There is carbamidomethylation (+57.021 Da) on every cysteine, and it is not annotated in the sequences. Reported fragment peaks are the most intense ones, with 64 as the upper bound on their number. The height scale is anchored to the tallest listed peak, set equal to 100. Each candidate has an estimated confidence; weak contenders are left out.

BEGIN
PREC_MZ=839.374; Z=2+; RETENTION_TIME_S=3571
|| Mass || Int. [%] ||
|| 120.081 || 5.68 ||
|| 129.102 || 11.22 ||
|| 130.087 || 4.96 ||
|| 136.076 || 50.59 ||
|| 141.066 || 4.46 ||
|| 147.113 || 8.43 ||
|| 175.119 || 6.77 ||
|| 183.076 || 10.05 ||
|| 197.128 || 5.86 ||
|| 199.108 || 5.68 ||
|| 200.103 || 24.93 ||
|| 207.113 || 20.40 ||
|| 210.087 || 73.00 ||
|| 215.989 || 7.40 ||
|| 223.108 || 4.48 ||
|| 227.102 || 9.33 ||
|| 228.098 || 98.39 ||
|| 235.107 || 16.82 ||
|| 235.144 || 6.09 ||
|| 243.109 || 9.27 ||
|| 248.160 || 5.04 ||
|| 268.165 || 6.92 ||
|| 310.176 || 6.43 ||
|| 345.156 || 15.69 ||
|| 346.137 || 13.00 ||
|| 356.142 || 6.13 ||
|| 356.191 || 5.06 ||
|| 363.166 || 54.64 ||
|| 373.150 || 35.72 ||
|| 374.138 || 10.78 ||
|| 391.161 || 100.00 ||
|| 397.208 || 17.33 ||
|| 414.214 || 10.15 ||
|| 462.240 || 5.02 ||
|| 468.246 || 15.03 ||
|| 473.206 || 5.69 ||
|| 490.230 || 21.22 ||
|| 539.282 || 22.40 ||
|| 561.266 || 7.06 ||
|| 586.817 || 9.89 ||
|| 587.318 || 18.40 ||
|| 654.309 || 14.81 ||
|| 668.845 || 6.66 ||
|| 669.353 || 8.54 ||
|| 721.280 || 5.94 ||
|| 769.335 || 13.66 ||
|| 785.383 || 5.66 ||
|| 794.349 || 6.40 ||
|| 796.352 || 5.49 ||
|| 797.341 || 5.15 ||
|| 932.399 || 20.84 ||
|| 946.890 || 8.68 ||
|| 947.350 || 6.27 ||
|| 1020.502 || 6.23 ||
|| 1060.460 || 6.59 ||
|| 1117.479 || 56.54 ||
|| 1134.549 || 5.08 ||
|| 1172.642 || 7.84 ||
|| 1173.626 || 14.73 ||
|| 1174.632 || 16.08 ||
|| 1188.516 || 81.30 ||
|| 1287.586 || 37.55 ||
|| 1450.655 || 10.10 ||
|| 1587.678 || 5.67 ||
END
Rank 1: (+26.02)-NSYVAGQYDDAASYK
Estimated probability: 85%
Lower-ranked matches: none of these (confidence 15%)
Modifications: an acetaldehyde adduct on the N-terminus
Theoretical neutral mass: 1676.7318 Da
Share of listed intensity explained: 72%
Source protein: Glucose-6-phosphate 1-dehydrogenase X (G6pdx, Q00612)
Organism: Mus musculus
Precursor neutral mass: 1676.733 Da
What each peak is: 147.113 (y1), 310.176 (y2), 397.208 (y3), 468.246 (y4), 539.282 (y5), 654.309 (y6), 769.335 (y7), 932.399 (y8), 1060.460 (y9), 1117.479 (y10), 1188.516 (y11), 1287.586 (y12), 1450.655 (y13), 141.066 (b1), 228.098 (b2), 391.161 (b3), 490.230 (b4), 561.266 (b5), 129.102 (y1-H2O), 130.087 (y1-NH3), 210.087 (b2-H2O), 373.150 (b3-H2O), 374.138 (b3-NH3), 473.206 (b4-NH3), 200.103 (a2), 363.166 (a3), 356.191 (int(VAGQ)), 136.076 (imm. Y)

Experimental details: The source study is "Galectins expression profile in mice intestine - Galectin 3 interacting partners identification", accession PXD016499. Species of origin: Mus musculus. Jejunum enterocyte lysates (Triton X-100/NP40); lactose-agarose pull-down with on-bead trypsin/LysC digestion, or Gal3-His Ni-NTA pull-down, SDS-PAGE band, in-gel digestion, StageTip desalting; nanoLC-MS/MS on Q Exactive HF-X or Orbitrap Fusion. Experimental condition: strain: C57BL/6; material: jejunum enterocytes. Peptides were generated by digestion with trypsin. Fragmented by HCD.